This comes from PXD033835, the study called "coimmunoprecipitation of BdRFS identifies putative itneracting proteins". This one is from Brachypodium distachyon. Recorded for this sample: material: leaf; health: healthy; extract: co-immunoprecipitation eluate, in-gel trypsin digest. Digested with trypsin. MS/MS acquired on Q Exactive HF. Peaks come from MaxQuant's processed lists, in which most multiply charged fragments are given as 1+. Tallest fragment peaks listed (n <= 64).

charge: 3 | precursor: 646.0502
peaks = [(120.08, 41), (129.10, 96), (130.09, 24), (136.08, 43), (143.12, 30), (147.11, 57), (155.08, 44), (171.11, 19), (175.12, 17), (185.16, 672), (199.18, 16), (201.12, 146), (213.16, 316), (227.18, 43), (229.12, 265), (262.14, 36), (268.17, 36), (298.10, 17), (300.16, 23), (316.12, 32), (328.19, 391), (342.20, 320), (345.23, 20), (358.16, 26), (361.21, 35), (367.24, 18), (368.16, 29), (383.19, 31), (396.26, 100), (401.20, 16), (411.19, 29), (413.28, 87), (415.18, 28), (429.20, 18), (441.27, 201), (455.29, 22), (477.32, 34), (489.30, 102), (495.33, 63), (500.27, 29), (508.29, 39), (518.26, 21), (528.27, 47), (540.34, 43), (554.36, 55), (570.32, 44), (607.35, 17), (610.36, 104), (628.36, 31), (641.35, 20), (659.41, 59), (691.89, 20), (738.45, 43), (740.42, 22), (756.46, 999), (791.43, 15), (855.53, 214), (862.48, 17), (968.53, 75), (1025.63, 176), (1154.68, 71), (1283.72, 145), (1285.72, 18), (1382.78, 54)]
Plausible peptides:
- IVDILVEQ[Deamidated]GIVPGIKVDK: high
Calculated mass: 1935.1292 Da
Mass error: -0.2 ppm
Share of listed intensity explained: 89%
Bonds covered: 15 of 17
Source protein: Fructose-bisphosphate aldolase (LOC100836194, I1IN47)
Protein positions: 122-139
Organism: Brachypodium distachyon
Residues whose order the peaks leave open: I1-V2, G13-I14
Ion assignments:
- y1, 147.11
- y2, 262.14
- y3, 361.21
- y4, 489.30
- y6, 659.41
- y7, 756.46
- y8, 855.53
- y10, 1025.63
- y11, 1154.68
- y12, 1283.72
- y13, 1382.78
- y13^2, 691.89
- b2, 213.16
- b3, 328.19
- b4, 441.27
- b5, 554.36
- b9, 968.53
- y1-H2O, 129.10
- y1-NH3, 130.09
- y7-H2O, 738.45
- a2, 185.16
- a4, 413.28
- internal GI-CO, 143.12
- internal PG, 155.08
- internal GI, 171.11
- internal IL-CO, 199.18
- internal DI-CO, 201.12
- internal IL, 227.18
- internal DI, 229.12
- internal PGI, 268.17
- internal EQ[Deamidated]G-H2O, 298.10
- internal Q[Deamidated]GI, 300.16
- internal EQ[Deamidated]G, 316.12
- internal DIL, 342.20
- internal VEQ[Deamidated], 358.16
- internal GIVP, 367.24
- internal PGIK, 396.26
- internal VEQ[Deamidated]G, 415.18
- internal EQ[Deamidated]GI, 429.20
- internal ILVE, 455.29
- internal PGIKV, 495.33
- internal PGIKVD, 610.36